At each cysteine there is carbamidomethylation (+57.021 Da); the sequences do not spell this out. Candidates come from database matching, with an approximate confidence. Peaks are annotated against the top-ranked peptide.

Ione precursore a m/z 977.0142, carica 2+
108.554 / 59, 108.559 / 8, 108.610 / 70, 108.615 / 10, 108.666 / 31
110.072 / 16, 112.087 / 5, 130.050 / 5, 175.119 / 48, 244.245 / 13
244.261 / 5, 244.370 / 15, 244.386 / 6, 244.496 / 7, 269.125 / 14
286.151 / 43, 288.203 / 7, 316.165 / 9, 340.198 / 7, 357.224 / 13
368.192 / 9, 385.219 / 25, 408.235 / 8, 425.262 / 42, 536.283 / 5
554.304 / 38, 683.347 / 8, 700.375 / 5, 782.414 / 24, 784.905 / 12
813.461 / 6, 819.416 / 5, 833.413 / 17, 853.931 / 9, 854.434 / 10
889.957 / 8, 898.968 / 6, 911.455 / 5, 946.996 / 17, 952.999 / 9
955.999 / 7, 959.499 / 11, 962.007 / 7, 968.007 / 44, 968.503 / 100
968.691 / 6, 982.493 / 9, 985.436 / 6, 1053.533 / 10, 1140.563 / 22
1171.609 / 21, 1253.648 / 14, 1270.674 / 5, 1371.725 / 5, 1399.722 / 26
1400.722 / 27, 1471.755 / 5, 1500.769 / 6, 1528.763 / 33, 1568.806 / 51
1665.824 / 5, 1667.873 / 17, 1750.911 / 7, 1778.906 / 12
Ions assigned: 175.119 y1 +R, 288.203 y2 +L, 425.262 y3 +H, 554.304 y4 +E, 683.347 y5 +E, 782.414 y6 +V, 911.455 y7 +E, 982.493 y8 +A, 1053.533 y9 +A, 1140.563 y10 +S, 1253.648 y11 +L, 1400.722 y12 +F, 1471.755 y13 +A, 1568.806 y14 +P, 784.905 y14^2+, 1667.873 y15 +V, 130.050 b1 +[Acetyl]-S, 286.151 b2 +R, 385.219 b3 +V, 700.375 b6 +PAF, 813.461 b7 +L, 1171.609 b11, 1270.674 b12 +V, 1399.722 b13 +E, 1528.763 b14 +E, 1665.824 b15 +H, 833.413 b15^2+, 1778.906 b16 +L, 889.957 b16^2+, 408.235 y3-NH3, 269.125 b2-NH3, 368.192 b3-NH3, 536.283 b5-NH3, 357.224 a3, 1371.725 a13, 1500.769 a14, 1750.911 a16, 968.007 p-H2O^2+, 968.503 p-NH3^2+, 316.165 internal PAF, 110.072 immonium H, 112.087 immonium R-NH3
Proposed peptides:
1. [Acetyl]-SRVPAFLSAAEVEEHLR | 99%
Modifications: acetylation on the N-terminus
Molecular formula: C86H137N25O27
Calculated mass: 1952.0116 Da
Mass error: +1.2 ppm
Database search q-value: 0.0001
Organism: Homo sapiens
Neutral mass: 1952.014 Da

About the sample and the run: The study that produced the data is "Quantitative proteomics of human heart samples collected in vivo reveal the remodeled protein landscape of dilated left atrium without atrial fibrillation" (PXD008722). Organism: Homo sapiens. Conditions of this sample: material: right atrium biopsy; clinical group: mitral valve regurgitation; fraction: 8. The peptides come from proteins digested with trypsin. Spectra from Q Exactive, fragmentation method HCD.